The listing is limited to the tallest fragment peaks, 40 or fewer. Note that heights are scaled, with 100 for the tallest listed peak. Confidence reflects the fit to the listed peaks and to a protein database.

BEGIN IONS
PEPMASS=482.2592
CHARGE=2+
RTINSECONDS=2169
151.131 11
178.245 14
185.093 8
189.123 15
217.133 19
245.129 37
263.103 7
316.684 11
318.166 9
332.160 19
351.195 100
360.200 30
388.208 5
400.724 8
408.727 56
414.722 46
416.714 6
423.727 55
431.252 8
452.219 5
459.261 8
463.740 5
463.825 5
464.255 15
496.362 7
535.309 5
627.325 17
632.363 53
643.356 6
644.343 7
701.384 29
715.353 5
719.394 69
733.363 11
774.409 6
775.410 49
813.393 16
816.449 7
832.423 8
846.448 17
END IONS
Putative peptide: FPSPSKTSL - 0.99
Calculated mass: 962.5073 Da
Error: -3.6 ppm
Neutral mass: 962.504 Da
Residues the ladder does not order: S5-K6, T7-S8
What each peak is:
  185.093 internal PS
  217.133 a2
  245.129 b2
  316.684 y6^2+
  332.160 b3
  351.195 y7-18^2+
  360.200 y7^2+
  408.727 y8^2+
  416.714 b8^2+
  431.252 y4-17
  535.309 y5
  632.363 y6
  644.343 b6
  701.384 y7-18
  719.394 y7
  816.449 y8
  832.423 b8

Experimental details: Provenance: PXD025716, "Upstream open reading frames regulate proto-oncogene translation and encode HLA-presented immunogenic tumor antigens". The origin of the sample is Homo sapiens. Recorded for this sample: material: CD34-enriched hematopoietic progenitor cells from mobilized blood; clinical group: benign (no hematological malignancy); extract: HLA class I peptides (W6/32 immunoaffinity); method: nano-LC-MS/MS, Orbitrap Fusion Lumos, CID, positive. The experiment did not involve protease digestion of the sample. Peptide fragmentation: CID.